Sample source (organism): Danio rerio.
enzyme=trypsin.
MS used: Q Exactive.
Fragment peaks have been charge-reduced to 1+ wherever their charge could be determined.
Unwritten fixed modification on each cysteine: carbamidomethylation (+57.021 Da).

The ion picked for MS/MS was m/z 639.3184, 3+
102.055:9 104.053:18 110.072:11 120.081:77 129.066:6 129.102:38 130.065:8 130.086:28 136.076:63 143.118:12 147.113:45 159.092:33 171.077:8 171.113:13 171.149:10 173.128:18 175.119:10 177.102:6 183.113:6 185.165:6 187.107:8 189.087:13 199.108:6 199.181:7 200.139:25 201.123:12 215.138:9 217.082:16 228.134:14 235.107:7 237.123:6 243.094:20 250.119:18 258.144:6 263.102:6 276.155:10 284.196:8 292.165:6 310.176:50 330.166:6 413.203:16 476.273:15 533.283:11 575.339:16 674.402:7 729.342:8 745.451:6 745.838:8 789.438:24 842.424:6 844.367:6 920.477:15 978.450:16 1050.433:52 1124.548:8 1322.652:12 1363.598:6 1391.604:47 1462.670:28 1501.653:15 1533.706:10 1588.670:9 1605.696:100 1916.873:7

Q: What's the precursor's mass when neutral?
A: In daltons, 1914.933, from (m/z − 1.00728) × 3.

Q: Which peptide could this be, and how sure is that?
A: TDITYPTGFMDVVSIEK
Conf.: almost certain, 99%

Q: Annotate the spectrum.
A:
102.055,imm(E)
104.053,imm(M)
120.081,imm(F)
129.102,y1-H2O
130.086,y1-NH3
136.076,imm(Y)
147.113,y1
189.087,a2
217.082,b2
258.144,y2-H2O
276.155,y2
330.166,b3
413.203,b4-H2O
476.273,y4
575.339,y5
674.402,y6
789.438,y7
920.477,y8
978.450,b9-H2O
1322.652,y12